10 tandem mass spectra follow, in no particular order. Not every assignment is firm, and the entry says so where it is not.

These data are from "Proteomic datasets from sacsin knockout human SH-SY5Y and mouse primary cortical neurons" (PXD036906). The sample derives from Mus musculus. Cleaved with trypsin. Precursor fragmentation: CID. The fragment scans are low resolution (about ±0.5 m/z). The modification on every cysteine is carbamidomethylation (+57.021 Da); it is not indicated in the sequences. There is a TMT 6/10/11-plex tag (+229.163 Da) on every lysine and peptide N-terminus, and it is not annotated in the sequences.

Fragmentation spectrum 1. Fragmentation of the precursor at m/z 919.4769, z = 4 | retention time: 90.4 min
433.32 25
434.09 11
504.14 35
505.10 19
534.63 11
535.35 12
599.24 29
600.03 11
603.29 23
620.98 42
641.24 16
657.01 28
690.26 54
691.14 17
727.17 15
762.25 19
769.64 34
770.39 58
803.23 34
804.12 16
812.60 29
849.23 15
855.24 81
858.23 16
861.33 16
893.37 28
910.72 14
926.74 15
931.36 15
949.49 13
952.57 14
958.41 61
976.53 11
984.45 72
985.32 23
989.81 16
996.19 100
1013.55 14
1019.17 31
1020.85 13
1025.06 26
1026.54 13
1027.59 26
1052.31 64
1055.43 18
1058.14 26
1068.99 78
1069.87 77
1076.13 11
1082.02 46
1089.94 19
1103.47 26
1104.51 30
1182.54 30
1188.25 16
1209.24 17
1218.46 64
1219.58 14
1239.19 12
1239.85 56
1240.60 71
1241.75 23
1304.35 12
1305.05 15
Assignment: FSAVQVLEHPWVN(deam)DDGLPENEHQLSVAGK 30% / FSAVQVLEHPWVNDDGLPEN(deam)EHQLSVAGK 10%
Positional isomers that this scan does not fully resolve.
Peak annotations, taking the likeliest candidate:
504.14,y3
534.63,y8++
599.24,y9++
603.29,y4
620.98,b9++
690.26,y5
691.14,y5 M+1
762.25,b5
803.23,y6
804.12,y6 M+1
812.60,y20+++
858.23,y21+++
861.33,b6
926.74,b14++
931.36,y7
984.45,b15++
1103.47,b8
1182.54,b19++
1218.46,y20++
1239.85,b20++
1240.60,b9
1241.75,b9 M+1

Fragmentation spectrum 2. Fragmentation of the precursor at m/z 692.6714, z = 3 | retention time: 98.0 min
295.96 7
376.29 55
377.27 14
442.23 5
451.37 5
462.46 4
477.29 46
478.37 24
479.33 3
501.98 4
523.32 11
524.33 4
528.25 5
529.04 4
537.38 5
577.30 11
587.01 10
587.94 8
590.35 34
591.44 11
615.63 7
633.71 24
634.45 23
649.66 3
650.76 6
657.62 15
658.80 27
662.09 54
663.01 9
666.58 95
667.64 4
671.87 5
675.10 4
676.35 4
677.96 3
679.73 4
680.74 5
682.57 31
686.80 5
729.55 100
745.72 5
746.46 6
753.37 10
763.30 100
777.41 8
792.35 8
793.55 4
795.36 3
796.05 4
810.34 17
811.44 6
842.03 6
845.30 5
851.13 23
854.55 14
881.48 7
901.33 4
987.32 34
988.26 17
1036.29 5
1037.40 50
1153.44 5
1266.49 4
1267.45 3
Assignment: CFVDGSEEIGN(deam)DFK 85%
Calculated monoisotopic mass: 2074.9923 Da
Bonds covered: 6 of 13
Taxon: Mus musculus
Order not fixed by the main ion series: C1-F2, V3-E8, N11-D12
Peak annotations:
376.29,y1
377.27,y1 M+1
462.46,y6++
523.32,y2
524.33,y2 M+1
537.38,b2
577.30,b8++
633.71,b9++
662.09,b10++
686.80,prec-H2O+++
753.37,y4
777.41,b12++
792.35,y5-H2O
810.34,y5
811.44,y5 M+1
842.03,b13-H2O++
851.13,b13++
1153.44,b8
1266.49,b9
1267.45,b9 M+1

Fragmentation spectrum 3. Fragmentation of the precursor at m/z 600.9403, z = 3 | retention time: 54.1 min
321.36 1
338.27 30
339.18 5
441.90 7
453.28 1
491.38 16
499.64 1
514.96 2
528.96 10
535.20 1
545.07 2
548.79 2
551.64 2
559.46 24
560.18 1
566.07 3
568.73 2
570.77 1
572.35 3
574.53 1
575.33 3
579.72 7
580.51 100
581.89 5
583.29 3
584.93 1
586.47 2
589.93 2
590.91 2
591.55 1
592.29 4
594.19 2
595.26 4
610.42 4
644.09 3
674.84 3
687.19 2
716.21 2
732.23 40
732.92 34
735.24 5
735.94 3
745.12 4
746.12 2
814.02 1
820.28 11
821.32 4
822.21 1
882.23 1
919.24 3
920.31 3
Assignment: DVTCDVHYEN(deam)YR 99%
Calculated monoisotopic mass: 1799.7988 Da
Bonds covered: 8 of 11
Order not fixed by the main ion series: D1-T3, Y11-R12
Peak annotations:
338.27,y2
491.38,y7++
528.96,b7++
545.07,b3
548.79,y8++
610.42,b8++
674.84,b9++
732.23,b10++
745.12,y5
746.12,y5 M+1
820.28,b5
821.32,b5 M+1
919.24,b6

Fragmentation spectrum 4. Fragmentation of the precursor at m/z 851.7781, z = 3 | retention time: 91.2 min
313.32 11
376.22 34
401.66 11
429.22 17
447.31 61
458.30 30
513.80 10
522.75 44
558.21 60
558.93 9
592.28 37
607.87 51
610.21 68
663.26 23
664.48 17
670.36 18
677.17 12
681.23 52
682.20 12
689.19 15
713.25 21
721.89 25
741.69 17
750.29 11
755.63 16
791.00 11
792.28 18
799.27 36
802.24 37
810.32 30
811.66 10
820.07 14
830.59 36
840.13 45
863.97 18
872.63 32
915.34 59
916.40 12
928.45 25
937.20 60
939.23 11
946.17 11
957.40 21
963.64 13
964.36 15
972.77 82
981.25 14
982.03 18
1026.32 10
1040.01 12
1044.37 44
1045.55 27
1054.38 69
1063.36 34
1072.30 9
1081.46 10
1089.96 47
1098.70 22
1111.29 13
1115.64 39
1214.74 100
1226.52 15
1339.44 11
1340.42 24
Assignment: TTEQLIEAVNNGD(-h2o)FEAYAK 80%
Peak annotations:
376.22,y1
429.22,y2-H2O
447.31,y2
592.28,y3-H2O
607.87,b9++
610.21,y3
663.26,y4-H2O
670.36,y10++
681.23,y4
682.20,y4 M+1
689.19,b4
721.89,b11++
750.29,b12++
755.63,y12++
792.28,y5-H2O
799.27,b13++
802.24,b5
810.32,y5
820.07,y13++
872.63,b14++
915.34,b6
916.40,b6 M+1
937.20,b15++
957.40,y6
972.77,b16++
1044.37,b7
1045.55,b7 M+1
1054.38,y7
1089.96,b18++
1111.29,y8
1115.64,b8
1339.44,y10

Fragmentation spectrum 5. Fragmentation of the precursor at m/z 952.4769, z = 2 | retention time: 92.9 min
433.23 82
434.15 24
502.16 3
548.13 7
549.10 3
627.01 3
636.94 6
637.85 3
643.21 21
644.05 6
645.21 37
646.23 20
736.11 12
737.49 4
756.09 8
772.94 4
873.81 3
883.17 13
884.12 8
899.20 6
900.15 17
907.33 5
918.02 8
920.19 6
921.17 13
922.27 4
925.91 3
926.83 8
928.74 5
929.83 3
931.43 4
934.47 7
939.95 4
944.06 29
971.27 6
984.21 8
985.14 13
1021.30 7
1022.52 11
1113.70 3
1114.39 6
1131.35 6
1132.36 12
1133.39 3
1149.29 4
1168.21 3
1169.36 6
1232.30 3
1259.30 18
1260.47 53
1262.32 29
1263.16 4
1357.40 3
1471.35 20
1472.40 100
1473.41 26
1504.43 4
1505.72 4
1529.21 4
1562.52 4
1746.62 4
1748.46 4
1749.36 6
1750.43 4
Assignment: SCCVFTFQPN(deam)GK 99%
Calculated monoisotopic mass: 1902.9374 Da
Bonds covered: 8 of 11
Taxon: Mus musculus
Order not fixed by the main ion series: S1-C3, G11-K12
Peak annotations:
433.23,y2
434.15,y2 M+1
548.13,y3
549.10,y3 M+1
636.94,b3
637.85,b3 M+1
645.21,y4
646.23,y4 M+1
736.11,b4
883.17,b5
884.12,b5 M+1
920.19,y6
944.06,prec-NH3++
984.21,b6
1021.30,y7
1131.35,b7
1259.30,b8
1471.35,b10

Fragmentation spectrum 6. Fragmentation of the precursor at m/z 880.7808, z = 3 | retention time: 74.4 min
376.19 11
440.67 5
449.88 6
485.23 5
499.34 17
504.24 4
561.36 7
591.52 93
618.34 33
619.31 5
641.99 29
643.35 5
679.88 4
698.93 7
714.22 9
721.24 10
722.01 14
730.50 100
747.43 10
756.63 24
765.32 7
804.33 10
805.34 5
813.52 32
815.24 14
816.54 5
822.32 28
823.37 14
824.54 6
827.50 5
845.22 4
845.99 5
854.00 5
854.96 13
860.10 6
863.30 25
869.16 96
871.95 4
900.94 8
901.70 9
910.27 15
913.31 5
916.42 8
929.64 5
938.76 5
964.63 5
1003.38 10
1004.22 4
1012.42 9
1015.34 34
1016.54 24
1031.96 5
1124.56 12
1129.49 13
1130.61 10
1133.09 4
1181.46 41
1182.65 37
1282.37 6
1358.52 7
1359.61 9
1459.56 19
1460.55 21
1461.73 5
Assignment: IGGDAATTVN(deam)NNTPDFGFGGQK 40% / IGGDAATTVNN(deam)NTPDFGFGGQK 35% / IGGDAATTVNNN(deam)TPDFGFGGQK 20%
Positional isomers that this scan does not fully resolve.
Taxon: Mus musculus
Peak annotations, taking the likeliest candidate:
376.19,y1
485.23,y7++
504.24,y2
561.36,y3
591.52,y9++
618.34,y4
619.31,y4 M+1
641.99,y10++
643.35,b5
679.88,b12++
698.93,y11++
714.22,b6
721.24,b13-H2O++
730.50,b13++
765.32,y5
804.33,y6-H2O or y13-H2O++
813.52,y13++
815.24,b7
822.32,y6
823.37,y6 M+1
827.50,b15-H2O++
863.30,y14++
900.94,b16-H2O++
910.27,b16++
913.31,y15++
916.42,b8
1012.42,b18++
1015.34,b9
1016.54,b9 M+1
1133.09,b21++
1181.46,y9
1182.65,y9 M+1
1282.37,y10
1358.52,b12
1459.56,b13
1460.55,b13 M+1

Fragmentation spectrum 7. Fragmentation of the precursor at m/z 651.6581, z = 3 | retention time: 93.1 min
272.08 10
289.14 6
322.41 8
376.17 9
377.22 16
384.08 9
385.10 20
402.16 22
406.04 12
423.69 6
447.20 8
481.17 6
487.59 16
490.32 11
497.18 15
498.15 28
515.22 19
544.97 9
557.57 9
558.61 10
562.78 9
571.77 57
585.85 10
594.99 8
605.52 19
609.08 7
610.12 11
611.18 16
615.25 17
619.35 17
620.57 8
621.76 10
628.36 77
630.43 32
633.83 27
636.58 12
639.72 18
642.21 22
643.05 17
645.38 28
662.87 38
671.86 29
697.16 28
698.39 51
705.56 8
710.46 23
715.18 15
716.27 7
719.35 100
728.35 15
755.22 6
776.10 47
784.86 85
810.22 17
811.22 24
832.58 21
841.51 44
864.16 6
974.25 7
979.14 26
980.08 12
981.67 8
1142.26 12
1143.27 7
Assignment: none found

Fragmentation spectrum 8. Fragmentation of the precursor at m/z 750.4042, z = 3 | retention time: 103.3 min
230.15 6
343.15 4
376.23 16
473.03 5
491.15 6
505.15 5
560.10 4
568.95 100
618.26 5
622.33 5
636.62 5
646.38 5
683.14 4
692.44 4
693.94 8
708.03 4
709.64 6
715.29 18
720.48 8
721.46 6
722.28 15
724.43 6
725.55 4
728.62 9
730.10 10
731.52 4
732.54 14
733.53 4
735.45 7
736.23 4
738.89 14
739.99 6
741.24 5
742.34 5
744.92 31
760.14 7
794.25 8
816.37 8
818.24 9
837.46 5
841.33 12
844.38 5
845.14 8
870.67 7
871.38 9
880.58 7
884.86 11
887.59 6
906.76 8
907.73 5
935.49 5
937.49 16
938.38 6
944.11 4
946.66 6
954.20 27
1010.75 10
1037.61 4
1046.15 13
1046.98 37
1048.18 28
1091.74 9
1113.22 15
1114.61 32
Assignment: not identified

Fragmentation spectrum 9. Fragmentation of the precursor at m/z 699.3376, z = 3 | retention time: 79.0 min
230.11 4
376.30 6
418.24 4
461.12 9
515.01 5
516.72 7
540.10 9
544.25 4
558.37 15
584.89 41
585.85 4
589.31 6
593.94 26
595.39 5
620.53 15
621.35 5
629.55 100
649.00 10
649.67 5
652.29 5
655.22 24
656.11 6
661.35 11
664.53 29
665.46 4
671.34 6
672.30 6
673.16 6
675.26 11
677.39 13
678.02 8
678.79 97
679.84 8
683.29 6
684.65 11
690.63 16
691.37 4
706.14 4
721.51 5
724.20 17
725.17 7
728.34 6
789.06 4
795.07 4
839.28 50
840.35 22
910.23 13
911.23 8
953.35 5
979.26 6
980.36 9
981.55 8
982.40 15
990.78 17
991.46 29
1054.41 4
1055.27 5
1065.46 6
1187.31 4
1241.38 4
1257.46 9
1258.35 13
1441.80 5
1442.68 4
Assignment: LGGSPTN(deam)GNSAAPSPPESEP 80% / LGGSPTNGN(deam)SAAPSPPESEP 5%
Positional isomers that this scan does not fully resolve.
Taxon: Mus musculus
Peak annotations, taking the likeliest candidate:
461.12,y4
540.10,y5-H2O
544.25,b4
558.37,b10++
584.89,b11-H2O++
593.94,b11++
629.55,b12++
655.22,y6
656.11,y6 M+1
721.51,b14++
724.20,y7-H2O
725.17,y7-H2O M+1
839.28,y8
910.23,y9
911.23,y9 M+1
982.40,b19-H2O++ or b19-NH3++
991.46,b19++
1257.46,b12

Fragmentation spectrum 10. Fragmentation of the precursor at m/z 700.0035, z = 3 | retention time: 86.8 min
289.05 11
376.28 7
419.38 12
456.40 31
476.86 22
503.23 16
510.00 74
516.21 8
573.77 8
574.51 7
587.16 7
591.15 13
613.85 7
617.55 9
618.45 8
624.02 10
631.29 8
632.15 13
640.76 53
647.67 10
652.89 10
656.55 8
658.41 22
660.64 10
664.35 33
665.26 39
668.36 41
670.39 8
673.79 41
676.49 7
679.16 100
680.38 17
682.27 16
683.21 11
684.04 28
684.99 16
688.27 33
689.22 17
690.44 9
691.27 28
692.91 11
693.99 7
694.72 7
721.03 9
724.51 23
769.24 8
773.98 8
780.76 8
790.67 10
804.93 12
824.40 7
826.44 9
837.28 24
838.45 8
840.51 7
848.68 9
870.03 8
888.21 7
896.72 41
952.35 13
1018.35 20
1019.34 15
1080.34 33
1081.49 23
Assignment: TDDYLDQP(ox)CLETINR 75%
Peak annotations:
289.05,y2
503.23,y4
510.00,y8++
573.77,y9++
631.29,y10++
632.15,y5
668.36,b9-H2O++
688.27,y11++
769.24,y12++
837.28,b5
838.45,b5 M+1
848.68,b12++
952.35,b6
1018.35,y8
1019.34,y8 M+1
1080.34,b7
1081.49,b7 M+1